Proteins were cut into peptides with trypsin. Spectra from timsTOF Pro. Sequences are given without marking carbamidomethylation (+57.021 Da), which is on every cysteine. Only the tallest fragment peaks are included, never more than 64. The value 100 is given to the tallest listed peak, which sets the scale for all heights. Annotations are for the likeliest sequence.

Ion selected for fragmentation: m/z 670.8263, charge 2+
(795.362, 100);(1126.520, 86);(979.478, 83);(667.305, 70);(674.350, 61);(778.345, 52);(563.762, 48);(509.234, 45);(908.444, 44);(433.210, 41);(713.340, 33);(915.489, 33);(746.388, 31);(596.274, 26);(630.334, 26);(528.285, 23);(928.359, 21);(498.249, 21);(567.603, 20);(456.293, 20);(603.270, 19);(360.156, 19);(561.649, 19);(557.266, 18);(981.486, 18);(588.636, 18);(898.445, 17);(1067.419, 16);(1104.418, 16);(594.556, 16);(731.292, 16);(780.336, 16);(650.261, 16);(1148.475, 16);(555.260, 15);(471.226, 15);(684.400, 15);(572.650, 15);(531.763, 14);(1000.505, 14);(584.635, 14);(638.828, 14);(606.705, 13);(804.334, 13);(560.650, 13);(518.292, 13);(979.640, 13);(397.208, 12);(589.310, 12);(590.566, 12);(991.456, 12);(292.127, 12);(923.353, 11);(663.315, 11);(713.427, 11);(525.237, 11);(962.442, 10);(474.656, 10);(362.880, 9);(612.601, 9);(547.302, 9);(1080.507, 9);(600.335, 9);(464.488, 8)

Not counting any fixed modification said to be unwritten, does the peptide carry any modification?
Yes; oxidation on M3 and oxidation on M10.

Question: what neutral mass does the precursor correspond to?
1339.638 Da, i.e. (m/z − 1.00728) × 2.

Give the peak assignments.
433.21: b(4), 509.23: y(4), 528.29: b(5)-H2O, 531.76: y(10)-CH4SO++, 563.76: y(10)++, 596.27: y(5), 638.83: p-CH4SO++, 667.31: y(6), 674.35: b(6), 778.35: y(7)-NH3, 795.36: y(7), 908.44: y(8), 915.49: y(9)-CH4SO, 979.48: y(9), 1080.51: b(10), 1126.52: y(10)

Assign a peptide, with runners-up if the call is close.
TLM(ox)ALQASTM(ox)NK - 99%

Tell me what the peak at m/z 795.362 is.
What appears at m/z 795.362 is y(7), namely the last 7 residues (QASTMNK), charge 1+.

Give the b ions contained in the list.
b4, b6 and b10.

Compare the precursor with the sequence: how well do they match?
Error in ppm: -7.1 (calculated m/z 670.8311).

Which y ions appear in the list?
y4, y5, y6, y7, y8, y9 and y10.